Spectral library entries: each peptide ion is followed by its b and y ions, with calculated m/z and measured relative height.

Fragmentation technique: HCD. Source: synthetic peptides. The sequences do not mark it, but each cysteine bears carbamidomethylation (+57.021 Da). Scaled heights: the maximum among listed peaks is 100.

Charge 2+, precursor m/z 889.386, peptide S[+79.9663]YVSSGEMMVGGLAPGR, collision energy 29
175.1190: 7 <y(1)>
329.1932: 80 <y(3)>
331.0690: 14 <b(2)>
400.2303: 37 <y(4)>
430.1374: 38 <b(3)>
513.3143: 6 <y(5)>
570.3358: 9 <y(6)>
627.3573: 78 <y(7)>
726.4257: 42 <y(8)>
857.4662: 53 <y(9)>
988.5067: 38 <y(10)>
1117.5493: 12 <y(11)>
1174.5707: 29 <y(12)>
1261.6028: 36 <y(13)>
1348.6348: 100 <y(14)>

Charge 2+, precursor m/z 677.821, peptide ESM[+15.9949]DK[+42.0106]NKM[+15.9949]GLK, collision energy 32
147.1128: 100 <y(1)>
217.0819: 23 <b(2)>
260.1969: 38 <y(2)>
317.2183: 82 <y(3)>
438.7522: 33 <y(7) 2+>
464.2537: 38 <y(4)>
496.2657: 41 <y(8) 2+>
569.7834: 39 <y(9) 2+>
613.2994: 41 <y(10) 2+>
706.3916: 50 <y(6)>
991.5241: 46 <y(8)>

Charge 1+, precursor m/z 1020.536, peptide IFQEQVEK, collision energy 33
147.1128: 11 <y(1)>
261.1598: 41 <b(2)>
276.1554: 10 <y(2)>
375.2238: 43 <y(3)>
389.2183: 100 <b(3)>
503.2824: 65 <y(4)>
518.2609: 89 <b(4)>
632.3250: 81 <y(5)>
646.3195: 72 <b(5)>
745.3879: 39 <b(6)>
760.3835: 41 <y(6)>
874.4305: 10 <b(7)>
907.4520: 37 <y(7)>

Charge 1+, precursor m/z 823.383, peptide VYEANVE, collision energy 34
148.0604: 7 <y(1)>
247.1288: 25 <y(2)>
263.1390: 100 <b(2)>
361.1718: 5 <y(3)>
392.1816: 69 <b(3)>
432.2089: 4 <y(4)>
463.2187: 24 <b(4)>
577.2617: 36 <b(5)>
676.3301: 16 <b(6)>

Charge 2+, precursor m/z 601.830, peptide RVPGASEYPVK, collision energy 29
147.1128: 37 <y(1)>
246.1812: 4 <y(2)>
256.1768: 10 <b(2)>
343.2340: 64 <y(3)>
349.1850: 5 <b(7) 2+>
430.7167: 18 <b(8) 2+>
474.2453: 5 <y(9) 2+>
479.2431: 15 <b(9) 2+>
481.2881: 4 <b(5)>
506.2973: 32 <y(4)>
528.7773: 2 <b(10) 2+>
568.3202: 3 <b(6)>
697.3628: 74 <b(7)>
722.3719: 2 <y(6)>
860.4261: 100 <b(8)>
947.4833: 11 <y(9)>
1046.5516: 4 <y(10)>
1056.5472: 37 <b(10)>

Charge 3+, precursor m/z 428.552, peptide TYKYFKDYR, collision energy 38
175.1190: 23 <y(1)>
265.1183: 2 <b(2)>
291.1557: 2 <y(4) 2+>
338.1823: 100 <y(2)>
364.6899: 4 <y(5) 2+>
446.2216: 3 <y(6) 2+>
453.2092: 36 <y(3)>
510.2691: 6 <y(7) 2+>
556.2766: 3 <b(4)>
581.3042: 22 <y(4)>
728.3726: 41 <y(5)>
891.4359: 45 <y(6)>
1019.5309: 2 <y(7)>

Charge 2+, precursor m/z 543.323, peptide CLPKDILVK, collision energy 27
147.1128: 28 <y(1)>
246.1812: 10 <y(2)>
274.1220: 37 <b(2)>
358.2393: 1 <y(6) 2+>
359.2653: 2 <y(3)>
406.7657: 24 <y(7) 2+>
463.3077: 4 <y(8) 2+>
470.2702: 2 <b(8) 2+>
472.3493: 10 <y(4)>
587.3763: 4 <y(5)>
614.2966: 8 <b(5)>
715.4713: 2 <y(6)>
727.3807: 5 <b(6)>
812.5240: 100 <y(7)>
840.4648: 14 <b(7)>
939.5332: 12 <b(8)>

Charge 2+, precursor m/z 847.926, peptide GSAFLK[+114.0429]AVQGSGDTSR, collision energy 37
145.0608: 2 <b(2)>
175.1190: 12 <y(1)>
216.0979: 10 <b(3)>
262.1510: 6 <y(2)>
363.1987: 32 <y(3)>
476.2504: 5 <b(5)>
535.2471: 9 <y(5)>
622.2791: 9 <y(6)>
679.3005: 41 <y(7)>
807.3591: 38 <y(8)>
906.4276: 49 <y(9)>
977.4647: 100 <y(10)>
1219.6025: 49 <y(11)>
1332.6866: 18 <y(12)>

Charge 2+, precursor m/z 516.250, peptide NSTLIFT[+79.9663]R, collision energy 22
175.1190: 10 <y(1)>
202.0822: 31 <b(2)>
303.1299: 24 <b(3)>
365.1884: 9 <y(5) 2+>
415.7122: 8 <y(6) 2+>
416.2140: 18 <b(4)>
503.2014: 44 <y(3)>
616.2855: 100 <y(4)>
729.3695: 69 <y(5)>
830.4172: 41 <y(6)>

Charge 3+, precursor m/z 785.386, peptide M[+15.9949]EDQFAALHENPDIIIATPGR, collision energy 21
277.0853: 21 <b(2)>
307.6847: 3 <y(6) 2+>
329.1932: 21 <y(3)>
364.2267: 3 <y(7) 2+>
392.1122: 14 <b(3)>
430.2408: 41 <y(4)>
501.2780: 76 <y(5)>
520.1708: 14 <b(4)>
526.8086: 24 <y(10) 2+>
530.2318: 3 <b(9) 2+>
594.7531: 7 <b(10) 2+>
614.3621: 100 <y(6)>
651.7746: 28 <b(11) 2+>
667.2392: 10 <b(5)>
716.8808: 21 <y(13) 2+>
727.4461: 66 <y(7)>
738.2763: 7 <b(6)>
757.8145: 55 <b(13) 2+>
773.4229: 17 <y(14) 2+>
808.9414: 21 <y(15) 2+>
814.3565: 83 <b(14) 2+>
840.5302: 14 <y(8)>
844.4600: 31 <y(16) 2+>
870.8985: 62 <b(15) 2+>
917.9941: 28 <y(17) 2+>
922.3975: 7 <b(8)>
927.4406: 21 <b(16) 2+>
962.9591: 17 <b(17) 2+>
982.0234: 14 <y(18) 2+>
1013.4830: 7 <b(18) 2+>
1039.5369: 34 <y(19) 2+>
1052.6099: 17 <y(10)>
1104.0582: 7 <y(20) 2+>
1166.6528: 3 <y(11)>
1302.5419: 10 <b(11)>